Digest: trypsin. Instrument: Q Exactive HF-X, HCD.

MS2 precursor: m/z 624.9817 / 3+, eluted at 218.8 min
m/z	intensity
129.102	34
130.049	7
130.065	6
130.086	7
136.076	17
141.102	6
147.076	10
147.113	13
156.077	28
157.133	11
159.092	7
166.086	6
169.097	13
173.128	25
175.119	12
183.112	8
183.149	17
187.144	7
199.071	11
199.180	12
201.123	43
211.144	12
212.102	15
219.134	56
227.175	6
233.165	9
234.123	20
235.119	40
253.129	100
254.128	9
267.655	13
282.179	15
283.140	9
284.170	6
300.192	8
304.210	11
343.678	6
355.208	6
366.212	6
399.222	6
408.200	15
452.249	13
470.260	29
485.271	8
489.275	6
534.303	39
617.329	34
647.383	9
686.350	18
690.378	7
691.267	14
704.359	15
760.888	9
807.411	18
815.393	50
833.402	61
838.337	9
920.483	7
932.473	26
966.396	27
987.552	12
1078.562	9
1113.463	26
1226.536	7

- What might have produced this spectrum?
  - KGSQEC(cm)FQFILPALPH - 99%

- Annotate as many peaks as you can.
  253.129 (y2), 235.119 (y2-H2O), 534.303 (y5), 156.077 (y1), 966.396 (b8), 1113.463 (b9), 282.179 (internal-LPA), 691.267 (b6), 169.097 (b2-NH3), 267.655 (y5++), 647.383 (y6), 838.337 (b7), 1226.536 (b10), 366.212 (y3)